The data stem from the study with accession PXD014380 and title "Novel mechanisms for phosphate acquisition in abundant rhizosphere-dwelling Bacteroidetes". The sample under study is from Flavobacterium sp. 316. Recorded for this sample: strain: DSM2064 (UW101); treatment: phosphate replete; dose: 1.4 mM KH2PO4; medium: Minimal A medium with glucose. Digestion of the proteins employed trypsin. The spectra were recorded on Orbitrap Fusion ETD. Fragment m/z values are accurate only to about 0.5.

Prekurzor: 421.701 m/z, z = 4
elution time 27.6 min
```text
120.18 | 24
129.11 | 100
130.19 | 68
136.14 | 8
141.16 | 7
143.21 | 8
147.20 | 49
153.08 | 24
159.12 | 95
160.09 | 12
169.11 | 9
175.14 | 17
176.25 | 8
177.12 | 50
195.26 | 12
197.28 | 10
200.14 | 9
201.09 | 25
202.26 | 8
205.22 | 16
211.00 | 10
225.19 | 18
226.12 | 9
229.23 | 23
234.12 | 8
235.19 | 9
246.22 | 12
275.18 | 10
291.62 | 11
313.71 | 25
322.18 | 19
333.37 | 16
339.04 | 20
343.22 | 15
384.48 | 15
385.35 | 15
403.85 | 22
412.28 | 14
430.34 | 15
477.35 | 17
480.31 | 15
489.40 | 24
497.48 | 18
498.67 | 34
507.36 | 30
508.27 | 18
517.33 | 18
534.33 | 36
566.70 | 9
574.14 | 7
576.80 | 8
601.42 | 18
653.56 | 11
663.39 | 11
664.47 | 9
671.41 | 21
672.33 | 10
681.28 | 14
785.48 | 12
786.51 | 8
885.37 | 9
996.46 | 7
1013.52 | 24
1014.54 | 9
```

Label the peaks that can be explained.
147.20: y1, 477.35: y4, 785.48: y7, 129.11: y1-H2O, 333.37: y2 or b3, 507.36: y9^2 or b9^2, 517.33: b5-NH3 or y5-NH3, 534.33: y5 or b5, 671.41: y6 or b6, 1013.52: y9 or b9, 120.18: Imm-F, 159.12: Imm-W, 786.51: y7 13C

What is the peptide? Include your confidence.
KGFNSHPMNHGGSWK (confident, 99%)

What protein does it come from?
UPF0173 metal-dependent hydrolase SAMN02927916_1956 (SAMN02927916_1956, A0ABY0LMW0, Flavobacterium anhuiense), residues 82 to 96 (other genes whose proteins hold it: 2).